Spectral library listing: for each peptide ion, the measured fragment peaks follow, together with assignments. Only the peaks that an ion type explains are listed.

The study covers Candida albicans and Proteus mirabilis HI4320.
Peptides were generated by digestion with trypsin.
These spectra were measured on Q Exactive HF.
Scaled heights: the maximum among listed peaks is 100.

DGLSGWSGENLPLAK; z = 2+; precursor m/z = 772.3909
129.103:9 "y1-H2O", 130.086:5 "y1-NH3", 145.061:6 "a2", 147.113:9 "y1", 159.092:43 "imm(W)", 171.113:7 "internal GL", 173.056:8 "b2", 183.149:19 "internal LP-CO",
200.140:11 "y2-H2O", 201.123:7 "y2-NH3", 211.144:16 "internal LP", 216.114:4 "internal GW-CO", 218.150:26 "y2", 228.135:4 "internal NL", 244.108:4 "internal GW", 258.145:11 "a3",
268.133:3 "b3-H2O", 282.182:18 "internal PLA", 286.141:12 "b3", 301.114:5 "internal GEN", 325.188:3 "internal NLP", 331.141:6 "internal SGW", 331.234:8 "y3", 355.163:6 "b4-H2O",
373.170:5 "b4", 388.149:6 "internal SGEN", 412.182:4 "b5-H2O", 428.287:100 "y4", 541.375:8 "y5", 655.415:7 "y6", 841.480:12 "y8", 928.512:25 "y9",
1171.618:6 "y11", 1258.652:5 "y12"
Est. probability: 99%

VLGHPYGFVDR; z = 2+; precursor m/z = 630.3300
120.081:8 "imm(F)", 136.076:18 "imm(Y)", 158.093:7 "y1-NH3", 175.119:50 "y1", 185.165:17 "a2", 213.160:7 "b2", 308.172:9 "internal LGH", 318.145:11 "internal PYG",
371.205:23 "y3-H2O", 379.247:31 "a4", 407.238:11 "b4", 465.214:6 "internal PYGF", 536.281:6 "y4", 593.303:11 "y5", 756.365:16 "y6", 836.388:6 "y7-NH3",
853.420:100 "y7", 1047.499:9 "y9"
Est. probability: 99%